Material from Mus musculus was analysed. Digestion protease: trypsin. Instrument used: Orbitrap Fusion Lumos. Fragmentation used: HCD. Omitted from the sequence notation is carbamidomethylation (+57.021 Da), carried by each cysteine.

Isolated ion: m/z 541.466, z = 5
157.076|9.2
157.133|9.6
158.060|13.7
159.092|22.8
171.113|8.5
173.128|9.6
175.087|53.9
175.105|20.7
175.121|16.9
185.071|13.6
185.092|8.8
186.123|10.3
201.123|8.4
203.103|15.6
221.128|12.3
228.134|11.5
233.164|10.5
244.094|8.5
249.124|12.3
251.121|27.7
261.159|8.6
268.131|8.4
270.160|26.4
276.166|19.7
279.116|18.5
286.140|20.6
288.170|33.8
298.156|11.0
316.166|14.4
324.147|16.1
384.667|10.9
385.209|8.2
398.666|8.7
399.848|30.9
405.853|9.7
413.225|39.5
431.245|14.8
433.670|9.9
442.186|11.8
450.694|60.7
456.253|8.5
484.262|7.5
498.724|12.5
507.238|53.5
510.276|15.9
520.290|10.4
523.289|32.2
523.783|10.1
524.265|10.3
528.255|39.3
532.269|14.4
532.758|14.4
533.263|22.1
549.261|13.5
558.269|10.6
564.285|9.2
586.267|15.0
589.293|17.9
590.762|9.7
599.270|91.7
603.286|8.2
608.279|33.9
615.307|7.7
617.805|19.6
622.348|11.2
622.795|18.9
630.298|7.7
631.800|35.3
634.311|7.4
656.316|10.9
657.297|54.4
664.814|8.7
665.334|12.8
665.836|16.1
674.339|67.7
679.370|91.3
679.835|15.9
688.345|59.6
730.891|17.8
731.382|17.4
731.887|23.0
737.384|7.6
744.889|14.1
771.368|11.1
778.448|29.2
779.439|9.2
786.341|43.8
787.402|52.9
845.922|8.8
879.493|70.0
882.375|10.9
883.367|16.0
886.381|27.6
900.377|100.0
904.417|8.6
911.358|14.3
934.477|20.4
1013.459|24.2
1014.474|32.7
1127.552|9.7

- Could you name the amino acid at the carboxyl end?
  It is arginine (R).

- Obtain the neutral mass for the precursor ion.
  Taking the proton mass 1.00728 off the m/z and then multiplying by 5 gives 2702.294 Da.

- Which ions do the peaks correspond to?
  y1 +R	175.121
y2 +T	276.166
y3 +H	413.225
y4 +D	528.255
y5 +E	657.297
y6 +E	786.341
y7 +N	900.377
y7²⁺	450.694
y8 +I	1013.459
y8²⁺	507.238
y9²⁺ +W(+15.99)	608.279
y9³⁺	405.853
y10²⁺ +I	664.814
b2 +GI	171.113
b6	771.368
b7 +D	886.381
b8 +K	1014.474
b9²⁺ +T	558.269
b10²⁺ +F	631.800
b11²⁺ +L	688.345
b12²⁺ +I	744.889
b13²⁺ +W(+15.99)	845.922
b13³⁺	564.285
y6-H2O²⁺	384.667
y7-H2O	882.375
y7-NH3	883.367
y7-NH3²⁺	442.186
y8-NH3²⁺	498.724
y9-H2O²⁺	599.270
b9-H2O²⁺	549.261
b10-H2O²⁺	622.795
b11-NH3²⁺	679.835
internal TF-CO	221.128
internal IN	228.134
internal FL-CO	233.164
internal NE	244.094
internal TF	249.124
internal FL	261.159
internal IW(+15.99)-CO	288.170
internal IW(+15.99)	316.166
internal WH	324.147
imm(W)	159.092

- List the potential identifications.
  GIWHNYDKTFLIW(+15.99)INEEDHTR
Probability correct: 0.90

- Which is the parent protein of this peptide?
  Creatine kinase S-type, mitochondrial (Ckmt2, Q6P8J7), residues 250 to 270.